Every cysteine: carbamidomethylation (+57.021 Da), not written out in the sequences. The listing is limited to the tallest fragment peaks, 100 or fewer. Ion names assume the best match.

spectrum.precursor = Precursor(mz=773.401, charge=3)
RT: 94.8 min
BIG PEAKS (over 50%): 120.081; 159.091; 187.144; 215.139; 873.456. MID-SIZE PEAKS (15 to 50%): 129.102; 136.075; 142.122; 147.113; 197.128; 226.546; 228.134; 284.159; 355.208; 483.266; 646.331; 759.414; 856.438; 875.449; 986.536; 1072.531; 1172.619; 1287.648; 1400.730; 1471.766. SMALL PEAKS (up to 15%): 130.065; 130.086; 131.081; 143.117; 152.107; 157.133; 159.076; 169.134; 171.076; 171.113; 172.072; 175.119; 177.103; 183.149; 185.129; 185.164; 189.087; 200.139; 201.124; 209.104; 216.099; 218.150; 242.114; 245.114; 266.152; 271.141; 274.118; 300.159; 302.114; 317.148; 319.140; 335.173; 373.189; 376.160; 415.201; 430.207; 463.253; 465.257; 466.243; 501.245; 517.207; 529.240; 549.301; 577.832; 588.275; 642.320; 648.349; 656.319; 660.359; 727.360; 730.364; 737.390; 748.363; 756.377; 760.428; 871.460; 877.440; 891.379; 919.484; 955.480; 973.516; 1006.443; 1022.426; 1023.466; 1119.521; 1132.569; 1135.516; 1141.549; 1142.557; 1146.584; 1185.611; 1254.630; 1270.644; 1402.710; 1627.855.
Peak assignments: y1+ +K = 147.113, y2+ +A = 218.150, y3+ +H = 355.208, y4+ +Q = 483.266, y5+ +Y = 646.331, y6+ +I = 759.414, y7+ +N = 873.456, y8+ +I = 986.536, y9+ +W = 1172.619, y10+ +D = 1287.648, y11+ +L = 1400.730, y12+ +A = 1471.766, y14+ +GV = 1627.855, y15++ +N = 871.460, b2+ +IT = 215.139, b8+ = 748.363, b12+ = 1146.584, y1-H2O+ = 129.102, y1-NH3+ = 130.086, y2-H2O+ = 200.139, y2-NH3+ = 201.124, y4-H2O+ = 465.257, y4-NH3+ = 466.243, y7-NH3+ = 856.438, b2-H2O+ = 197.128, b3-H2O+ = 284.159, a2+ = 187.144, internal-SA-CO = 131.081, internal-VA-CO = 143.117, internal-AL-CO = 157.133, internal-SA = 159.076, internal-TS-H2O = 171.076, internal-VA = 171.113, internal-NG = 172.072, internal-AL = 185.129, internal-TS = 189.087, internal-HA = 209.104, internal-SAG = 216.099, internal-IN = 228.134, internal-NGV = 271.141, internal-DW-CO = 274.118, internal-DW = 302.114, internal-TSAG = 317.148, internal-GFN = 319.140, internal-GFNG = 376.160, internal-DWIN = 529.240, imm(F) = 120.081, imm(Y) = 136.075, imm(W) = 159.091
Interpretation: ITSAGFNGVALDWINIYQHAK 0.99
Modified residues: none
Elemental formula: C107H160N28O30
Theoretical neutral mass: 2317.1855 Da
Bond coverage: 16 of 20
Protein match: Glycoside hydrolase, end-alpha-1,4-polygalactosaminidase (Ferpe_0233, H9UA39)
Location: 139-159
Precursor neutral mass: 2317.181 Da
Order not fixed by the main ion series: I1-T2, S3-F6

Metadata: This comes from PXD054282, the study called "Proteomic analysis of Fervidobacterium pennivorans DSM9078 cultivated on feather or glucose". This one is from Fervidobacterium pennivorans DSM 9078. Experimental condition: strain: DSM 9078; genome: CP003260. Proteolysis: trypsin. Spectra from Orbitrap Exploris 480.